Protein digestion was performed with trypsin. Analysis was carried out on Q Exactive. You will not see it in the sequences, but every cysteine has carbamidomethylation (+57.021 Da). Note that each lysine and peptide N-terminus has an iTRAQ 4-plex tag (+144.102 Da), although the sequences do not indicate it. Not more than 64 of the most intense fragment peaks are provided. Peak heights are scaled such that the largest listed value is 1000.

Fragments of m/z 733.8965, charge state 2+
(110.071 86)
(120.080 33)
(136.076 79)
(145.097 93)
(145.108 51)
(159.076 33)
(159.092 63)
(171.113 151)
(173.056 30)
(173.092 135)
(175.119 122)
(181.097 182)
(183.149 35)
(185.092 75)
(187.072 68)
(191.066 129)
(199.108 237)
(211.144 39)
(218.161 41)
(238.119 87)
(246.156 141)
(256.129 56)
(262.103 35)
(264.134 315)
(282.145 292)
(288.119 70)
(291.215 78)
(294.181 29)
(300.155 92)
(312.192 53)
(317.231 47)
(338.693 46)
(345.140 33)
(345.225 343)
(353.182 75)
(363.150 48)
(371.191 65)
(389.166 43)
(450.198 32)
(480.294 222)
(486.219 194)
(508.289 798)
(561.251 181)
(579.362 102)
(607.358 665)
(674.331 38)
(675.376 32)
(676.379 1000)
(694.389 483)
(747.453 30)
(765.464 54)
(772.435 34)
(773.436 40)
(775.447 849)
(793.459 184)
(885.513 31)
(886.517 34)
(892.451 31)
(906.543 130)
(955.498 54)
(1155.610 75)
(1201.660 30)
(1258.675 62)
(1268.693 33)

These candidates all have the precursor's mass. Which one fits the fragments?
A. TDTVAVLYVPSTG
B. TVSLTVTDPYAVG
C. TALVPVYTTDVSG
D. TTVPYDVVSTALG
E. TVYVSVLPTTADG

E (TVYVSVLPTTADG).

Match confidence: high
Assignments: 191.07 (y2), 262.10 (y3), 363.15 (y4), 561.25 (y6), 674.33 (y7), 246.16 (b1), 345.23 (b2), 508.29 (b3), 607.36 (b4), 694.39 (b5), 793.46 (b6), 906.54 (b7), 173.06 (y2-H2O), 345.14 (y4-H2O), 676.38 (b5-H2O), 775.45 (b6-H2O), 218.16 (a1), 317.23 (a2), 480.29 (a3), 579.36 (a4), 765.46 (a6), 145.10 (TA-CO internal), 159.08 (AD-CO internal), 171.11 (PT-CO internal), 173.09 (TA internal), 181.10 (PT-H2O internal), 183.15 (LP-CO internal), 187.07 (AD internal), 199.11 (PT internal), 211.14 (LP internal), 282.15 (PTT-H2O internal), 288.12 (TAD internal), 294.18 (LPT-H2O internal), 300.16 (PTT internal), 312.19 (LPT internal), 371.19 (PTTA internal), 389.17 (TTAD internal), 486.22 (PTTAD internal), 136.08 (imm. Y), 145.11 (tag ion)